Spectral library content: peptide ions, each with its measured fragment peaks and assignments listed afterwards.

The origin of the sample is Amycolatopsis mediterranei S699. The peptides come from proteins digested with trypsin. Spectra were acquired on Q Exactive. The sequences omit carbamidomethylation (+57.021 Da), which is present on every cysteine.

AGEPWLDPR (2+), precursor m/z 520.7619
> [74.060] 144
> [84.045] 439 immonium E-H2O
> [84.081] 195
> [86.097] 1060 immonium L/I
> [101.071] 446 a2
> [102.055] 1554 immonium E
> [110.071] 199
> [120.081] 323
> [125.071] 273
> [129.066] 1081 b2
> [129.102] 342
> [130.050] 141
> [136.075] 238
> [144.080] 162
> [159.077] 127 int(GE-CO)
> [159.091] 329 immonium W
> [175.118] 778 y1
> [178.053] 914
> [187.071] 544 int(GE)
> [210.025] 149
> [227.102] 273 int(EP)
> [230.112] 195 a3
> [255.145] 191 y2-NH3
> [256.144] 743 int(PW-CO)
> [258.108] 429 b3
> [272.171] 10000 y2
> [284.139] 1202 int(PW)
> [387.198] 148 y3
> [392.711] 656
> [395.171] 213
> [397.223] 177 int(PWL)
> [398.224] 184
> [415.196] 264 int(WLD)
> [500.280] 262 y4
> [501.286] 308
> [512.249] 1716 prec-NH3++
> [513.251] 2076
> [686.363] 204 y5
> [687.363] 673
> [783.411] 525 y6
> [784.416] 1848
Conf.: confident, 99%

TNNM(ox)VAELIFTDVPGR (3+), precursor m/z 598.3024
> [136.075] 648
> [175.119] 1046 y1
> [221.129] 1575
> [233.165] 643
> [303.650] 1471
> [312.168] 2917 y3-NH3
> [329.193] 5996 y3
> [353.216] 574
> [364.149] 633 int(FTD)
> [387.203] 558 y7-H2O++
> [428.261] 8203 y4
> [452.288] 530
> [477.172] 745 b4
> [543.289] 5386 y5
> [644.336] 7500 y6
> [647.287] 543 b6
> [758.323] 671
> [759.290] 568 b7-NH3
> [773.397] 1584 y7-H2O
> [776.320] 2922 b7
> [791.403] 10000 y7
> [872.377] 2196 b8-NH3
> [889.404] 1953 b8
> [904.486] 864 y8
> [1426.543] 563
Conf.: confident, 99%